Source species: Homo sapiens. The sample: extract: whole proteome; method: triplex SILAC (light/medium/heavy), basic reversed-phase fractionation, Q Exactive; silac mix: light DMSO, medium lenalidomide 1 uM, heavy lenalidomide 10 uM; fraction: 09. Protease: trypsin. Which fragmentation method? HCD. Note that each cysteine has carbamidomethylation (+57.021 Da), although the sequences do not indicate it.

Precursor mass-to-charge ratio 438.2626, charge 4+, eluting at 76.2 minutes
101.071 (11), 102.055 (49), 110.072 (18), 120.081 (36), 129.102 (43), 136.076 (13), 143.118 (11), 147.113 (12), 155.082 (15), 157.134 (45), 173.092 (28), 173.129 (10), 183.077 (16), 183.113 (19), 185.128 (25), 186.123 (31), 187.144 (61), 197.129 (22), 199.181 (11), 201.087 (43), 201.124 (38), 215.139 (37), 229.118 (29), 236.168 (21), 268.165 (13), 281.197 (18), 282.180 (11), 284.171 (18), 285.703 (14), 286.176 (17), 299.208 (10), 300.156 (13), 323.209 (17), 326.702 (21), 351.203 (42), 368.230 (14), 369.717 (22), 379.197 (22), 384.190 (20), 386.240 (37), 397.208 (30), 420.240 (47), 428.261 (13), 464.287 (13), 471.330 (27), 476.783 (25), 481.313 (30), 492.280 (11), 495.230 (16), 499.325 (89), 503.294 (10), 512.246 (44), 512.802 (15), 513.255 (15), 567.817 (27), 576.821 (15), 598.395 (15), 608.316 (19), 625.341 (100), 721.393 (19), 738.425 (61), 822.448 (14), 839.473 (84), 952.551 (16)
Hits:
* GKISIVEALTLLNNHK	near certain
Mods: none
Elemental formula: C78H136N22O23
Mass error: +3.7 ppm
Protein: NADH dehydrogenase [ubiquinone] 1 alpha subcomplex assembly factor 4 (NDUFAF4, Q9P032)
Measured neutral mass: 1749.021 Da
Order not shown by the fragments: G1-K2, E7-A8, L12-N14
Fragment assignments: 147.113 y1 | 284.171 y2 | 625.341 y5 | 738.425 y6 | 369.717 y6++ | 839.473 y7 | 420.240 y7++ | 952.551 y8 | 476.783 y8++ | 576.821 y10++ | 186.123 b2 | 299.208 b3 | 386.240 b4 | 499.325 b5 | 598.395 b6 | 129.102 y1-H2O | 495.230 y4-NH3 | 608.316 y5-NH3 | 721.393 y6-NH3 | 822.448 y7-NH3 | 503.294 y9-H2O++ | 567.817 y10-H2O++ | 281.197 b3-H2O | 282.180 b3-NH3 | 368.230 b4-H2O | 481.313 b5-H2O | 471.330 a5 | 157.134 internal AL-CO | 173.092 internal EA-CO | 173.129 internal IS-CO | 183.077 internal EA-H2O | 183.113 internal IS-H2O | 185.128 internal AL | 187.144 internal LT-CO | 197.129 internal LT-H2O | 201.087 internal EA | 201.124 internal IS | 215.139 internal LT | 229.118 internal VE | 268.165 internal ALT-H2O | 286.176 internal ALT | 300.156 internal VEA | 102.055 imm(E) | 110.072 imm(H)